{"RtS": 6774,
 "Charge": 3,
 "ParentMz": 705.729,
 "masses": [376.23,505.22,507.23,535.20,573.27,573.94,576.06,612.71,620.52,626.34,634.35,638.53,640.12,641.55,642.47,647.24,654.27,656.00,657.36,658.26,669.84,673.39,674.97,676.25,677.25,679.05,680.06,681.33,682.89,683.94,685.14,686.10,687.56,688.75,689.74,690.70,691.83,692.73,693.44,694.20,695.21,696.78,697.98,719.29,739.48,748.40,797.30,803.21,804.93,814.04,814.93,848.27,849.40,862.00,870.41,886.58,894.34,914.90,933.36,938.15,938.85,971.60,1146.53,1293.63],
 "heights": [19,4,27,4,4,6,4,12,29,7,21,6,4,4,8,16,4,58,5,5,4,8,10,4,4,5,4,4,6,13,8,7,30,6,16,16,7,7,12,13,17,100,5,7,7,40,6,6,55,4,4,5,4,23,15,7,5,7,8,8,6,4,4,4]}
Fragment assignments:
y1 +K(+229.16): 376.23
y2 +M: 507.23
y3 +I: 620.52
y4 +V: 719.29
y10^2+: 683.94
b2 +(+229.16)-QF: 505.22
b6: 933.36
b9^2+ +GNY: 634.35
b11^2+ +EV: 748.40
b12^2+ +I: 804.93
y10-18^2+: 674.97
b10-18^2+: 689.74
b13^2+ or y13-18^2+: 870.41
Call: (+229.16)-QFPFLAGNYEVIMK(+229.16) (very strong, 99%)
PTMs: a TMT 6/10/11-plex tag on the N-terminus and a TMT 6/10/11-plex tag on K14
Share of listed intensity explained: 34%
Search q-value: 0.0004
Source protein: DNA-directed RNA polymerase I subunit RPA1 (Polr1a, O35134)
Taxon: Mus musculus
Neutral mass: 2114.165 Da

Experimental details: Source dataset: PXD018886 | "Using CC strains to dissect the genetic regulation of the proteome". The sample derives from Mus musculus. Liver proteomes from male and female mice of 58 Collaborative Cross inbred strains were profiled to study genetic and sex regulation of protein abundance and map protein QTLs. Samples were multiplexed in twelve TMT11plex sets with a pooled reference channel, each fractionated before LC-MS/MS. Experimental condition: material: liver; strain: Collaborative Cross inbred strains (mixed); mixed: 10 Collaborative Cross mice of both sexes plus pooled reference channel. Digestion of the proteins employed trypsin. These are CID spectra acquired on Orbitrap Fusion Lumos. Fragment masses are of low resolution, good to about 0.5 m/z.